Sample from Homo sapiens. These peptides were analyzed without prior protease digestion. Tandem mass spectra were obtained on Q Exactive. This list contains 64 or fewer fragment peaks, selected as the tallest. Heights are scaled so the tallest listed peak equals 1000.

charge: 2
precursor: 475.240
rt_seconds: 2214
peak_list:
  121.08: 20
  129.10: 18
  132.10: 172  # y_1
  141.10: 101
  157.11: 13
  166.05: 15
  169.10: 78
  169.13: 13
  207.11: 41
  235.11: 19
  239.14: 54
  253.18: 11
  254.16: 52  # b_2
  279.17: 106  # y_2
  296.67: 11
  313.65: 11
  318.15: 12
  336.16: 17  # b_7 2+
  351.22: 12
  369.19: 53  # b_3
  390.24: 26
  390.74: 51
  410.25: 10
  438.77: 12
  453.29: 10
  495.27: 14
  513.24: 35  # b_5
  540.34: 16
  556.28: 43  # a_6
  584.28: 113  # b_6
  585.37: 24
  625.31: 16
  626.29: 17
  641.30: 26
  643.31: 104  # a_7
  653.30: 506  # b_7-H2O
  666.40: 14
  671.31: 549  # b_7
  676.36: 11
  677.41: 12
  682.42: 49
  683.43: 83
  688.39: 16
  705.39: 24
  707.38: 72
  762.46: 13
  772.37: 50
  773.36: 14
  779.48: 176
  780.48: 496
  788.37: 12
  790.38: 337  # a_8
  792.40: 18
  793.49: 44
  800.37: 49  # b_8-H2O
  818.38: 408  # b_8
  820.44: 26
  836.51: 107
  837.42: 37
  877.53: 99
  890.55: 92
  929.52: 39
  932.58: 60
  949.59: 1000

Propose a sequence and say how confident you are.
- RPDGSASFL | very high

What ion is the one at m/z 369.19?
Peak at m/z 369.19, assigned b_3: the first 3 residues (RPD), charge 1+.